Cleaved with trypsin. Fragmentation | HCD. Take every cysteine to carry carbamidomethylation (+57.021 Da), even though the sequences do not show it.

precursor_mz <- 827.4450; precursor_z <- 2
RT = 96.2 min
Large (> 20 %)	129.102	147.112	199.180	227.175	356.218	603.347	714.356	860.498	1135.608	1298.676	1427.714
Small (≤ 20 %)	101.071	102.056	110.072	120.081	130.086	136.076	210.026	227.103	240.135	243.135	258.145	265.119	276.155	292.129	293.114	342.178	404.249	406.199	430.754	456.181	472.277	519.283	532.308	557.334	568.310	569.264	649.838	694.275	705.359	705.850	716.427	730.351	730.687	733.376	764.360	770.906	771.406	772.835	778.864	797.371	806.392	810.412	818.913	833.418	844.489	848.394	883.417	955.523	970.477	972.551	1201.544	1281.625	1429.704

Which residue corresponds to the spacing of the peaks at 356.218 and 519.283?
Here the gap is 163.065, a match for tyrosine (Y) with its residue mass of 163.063.

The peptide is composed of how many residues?
Its length is 13 residues.

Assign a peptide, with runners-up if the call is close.
LIEYYQQLAQKEK
ID confidence: 99%

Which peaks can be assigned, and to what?
147.112 [y1] | 276.155 [y2] | 404.249 [y3] | 532.308 [y4] | 603.347 [y5] | 716.427 [y6] | 844.489 [y7] | 972.551 [y8] | 1135.608 [y9] | 568.310 [y9(2+)] | 1298.676 [y10] | 649.838 [y10(2+)] | 1427.714 [y11] | 714.356 [y11(2+)] | 770.906 [y12(2+)] | 227.175 [b2] | 356.218 [b3] | 519.283 [b4] | 810.412 [b6] | 129.102 [y1-H2O] | 130.086 [y1-NH3] | 258.145 [y2-H2O] | 955.523 [y8-NH3] | 705.359 [y11-H2O(2+)] | 705.850 [y11-NH3(2+)] | 199.180 [a2] | 243.135 [int IE] | 265.119 [int EY-CO] | 292.129 [int YQ] | 293.114 [int EY] | 406.199 [int IEY] | 569.264 [int IEYY] | 101.071 [Imm-Q] | 102.056 [Imm-E] | 136.076 [Imm-Y] | 771.406 [y12(2+)+i]

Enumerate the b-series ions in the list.
b2, b3, b4 and b6.

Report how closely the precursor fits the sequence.
Calculation gives m/z 827.4460, hence an error of -1.2 ppm.

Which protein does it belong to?
Dynactin subunit 4 (DCTN4, Q9UJW0), residues 147 to 159.

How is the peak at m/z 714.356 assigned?
Identity of m/z 714.356: y11(2+) - the last 11 residues (EYYQQLAQKEK), charge 2+.